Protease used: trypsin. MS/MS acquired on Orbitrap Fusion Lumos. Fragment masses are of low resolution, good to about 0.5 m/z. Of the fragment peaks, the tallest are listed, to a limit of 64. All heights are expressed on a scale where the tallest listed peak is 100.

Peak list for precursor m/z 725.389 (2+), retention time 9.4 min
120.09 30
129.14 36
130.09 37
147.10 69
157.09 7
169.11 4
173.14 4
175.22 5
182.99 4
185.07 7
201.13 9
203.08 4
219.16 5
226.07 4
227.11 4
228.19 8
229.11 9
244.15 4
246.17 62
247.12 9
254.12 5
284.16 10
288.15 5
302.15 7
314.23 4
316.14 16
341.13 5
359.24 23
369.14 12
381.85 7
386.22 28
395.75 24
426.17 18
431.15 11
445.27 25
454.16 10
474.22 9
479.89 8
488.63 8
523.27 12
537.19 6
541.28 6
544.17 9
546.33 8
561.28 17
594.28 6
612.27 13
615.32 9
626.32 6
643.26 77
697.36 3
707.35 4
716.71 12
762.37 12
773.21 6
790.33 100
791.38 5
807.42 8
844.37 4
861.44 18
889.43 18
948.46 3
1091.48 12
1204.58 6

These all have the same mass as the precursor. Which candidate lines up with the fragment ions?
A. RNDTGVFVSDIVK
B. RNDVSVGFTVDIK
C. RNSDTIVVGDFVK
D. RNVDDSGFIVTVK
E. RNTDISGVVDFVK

Answer: A

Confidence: high
Annotated peaks: 147.10 -> y1; 246.17 -> y2; 359.24 -> y3; 474.22 -> y4; 561.28 -> y5; 807.42 -> y7; 386.22 -> b3; 544.17 -> b5; 643.26 -> b6; 790.33 -> b7; 889.43 -> b8; 1091.48 -> b10; 1204.58 -> b11; 130.09 -> y1-NH3; 228.19 -> y2-H2O; 229.11 -> y2-NH3; 254.12 -> b2-NH3; 369.14 -> b3-NH3; 626.32 -> b6-NH3; 129.14 -> a1; 615.32 -> a6; 762.37 -> a7; 861.44 -> a8; 948.46 -> a9; 120.09 -> imm(F); 791.38 -> b7 M+1